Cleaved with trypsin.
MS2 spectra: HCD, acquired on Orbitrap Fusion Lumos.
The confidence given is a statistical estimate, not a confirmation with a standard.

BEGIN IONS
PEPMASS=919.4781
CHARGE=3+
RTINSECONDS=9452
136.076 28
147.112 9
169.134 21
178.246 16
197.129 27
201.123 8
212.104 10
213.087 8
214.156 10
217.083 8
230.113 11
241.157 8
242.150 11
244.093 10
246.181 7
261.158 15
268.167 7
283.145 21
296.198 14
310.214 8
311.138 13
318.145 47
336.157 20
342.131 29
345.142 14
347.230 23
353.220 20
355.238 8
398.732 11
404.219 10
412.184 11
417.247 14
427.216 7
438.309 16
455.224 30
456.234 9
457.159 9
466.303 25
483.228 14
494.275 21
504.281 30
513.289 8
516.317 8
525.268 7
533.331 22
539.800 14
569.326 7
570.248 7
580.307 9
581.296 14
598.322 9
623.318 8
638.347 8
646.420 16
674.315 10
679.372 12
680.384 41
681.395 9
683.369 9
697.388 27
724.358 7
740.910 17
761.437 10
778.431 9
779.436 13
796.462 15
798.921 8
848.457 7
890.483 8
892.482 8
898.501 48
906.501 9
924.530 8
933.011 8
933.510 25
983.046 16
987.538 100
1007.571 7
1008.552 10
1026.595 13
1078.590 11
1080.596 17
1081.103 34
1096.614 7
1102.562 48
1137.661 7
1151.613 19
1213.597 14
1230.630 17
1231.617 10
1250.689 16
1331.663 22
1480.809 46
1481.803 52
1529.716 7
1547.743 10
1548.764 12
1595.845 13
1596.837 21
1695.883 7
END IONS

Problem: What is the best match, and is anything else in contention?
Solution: QLIDQVVQTALSETQDPEDISVTVK
P(correct): 99%
Alternative assignments: none

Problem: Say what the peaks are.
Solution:
  987.538 y9
  1102.562 y10
  342.131 internal DPE
  697.388 b6
  347.230 y3
  1331.663 y12
  533.331 y5
  494.275 y9^2+
  1230.630 y11
  646.420 y6
  796.462 b7
  345.142 internal TQD
  581.296 b5-NH3
  1213.597 y11-NH3
  779.436 b7-NH3
  679.372 b6-H2O
  242.150 b2
  1078.590 b10-H2O
  1547.743 y14
  761.437 y7
  1008.552 b9-NH3
  214.156 a2
  598.322 b5
  580.307 b5-H2O
  457.159 internal DPED
  906.501 b8-H2O
  147.112 y1
  778.431 b7-H2O
  355.238 b3
  924.530 b8
  890.483 y8
  246.181 y2
  1007.571 b9-H2O
  1529.716 y14-H2O
  1096.614 b10
Looks chimeric with: ATYFLPVVGLVDPDELKPGDLVGVNK (3+, m/z 919.17): y2 261.158, b3 336.157, y4 417.247, b4 483.228, y5 516.317, y9 898.501, y10 1026.595, y14 1480.809